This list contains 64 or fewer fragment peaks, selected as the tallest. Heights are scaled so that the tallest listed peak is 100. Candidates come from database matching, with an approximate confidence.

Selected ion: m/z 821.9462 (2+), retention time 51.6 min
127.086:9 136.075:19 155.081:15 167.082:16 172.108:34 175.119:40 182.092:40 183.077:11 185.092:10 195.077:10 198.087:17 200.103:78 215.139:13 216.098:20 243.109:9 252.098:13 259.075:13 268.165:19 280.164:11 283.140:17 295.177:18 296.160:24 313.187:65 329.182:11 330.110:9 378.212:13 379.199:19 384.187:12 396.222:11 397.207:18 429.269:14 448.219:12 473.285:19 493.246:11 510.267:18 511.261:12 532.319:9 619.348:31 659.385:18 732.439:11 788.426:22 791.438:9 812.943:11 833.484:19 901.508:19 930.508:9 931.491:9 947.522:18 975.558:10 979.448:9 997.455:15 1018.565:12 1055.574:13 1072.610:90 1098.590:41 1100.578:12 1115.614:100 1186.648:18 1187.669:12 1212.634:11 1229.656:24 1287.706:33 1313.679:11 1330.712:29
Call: QAITNPANTISSVK[+43.0058]R [highly likely, 90%]
Modifications: carbamylation on K14
Formula: C68H119N23O24
Calculated mass: 1641.8798 Da
Explained intensity: 59%
Order not fixed by the main ion series: Q1-A2, S12-K14
Annotation: a2 = 172.108 | y1 = 175.119 | b2-H2O = 182.092 | b2-NH3 = 183.077 | internal TN-H2O = 198.087 | b2 = 200.103 | internal IT = 215.139 | internal TN = 216.098 | internal NPA = 283.140 | b3-H2O = 295.177 | b3-NH3 = 296.160 | b3 = 313.187 | internal ITN = 329.182 | internal TNPA = 384.187 | b4-H2O = 396.222 | b4-NH3 = 397.207 | b5-H2O = 510.267 | y4 = 532.319 | y5 = 619.348 | y6 = 732.439 | p-H2O++ = 812.943 | y7 = 833.484 | y8-NH3 = 930.508 | y8 = 947.522 | y9 = 1018.565 | y10-NH3 = 1098.590 | y10 = 1115.614 | y11-NH3 = 1212.634 | y11 = 1229.656 | y12-NH3 = 1313.679 | y12 = 1330.712

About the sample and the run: Digested with trypsin.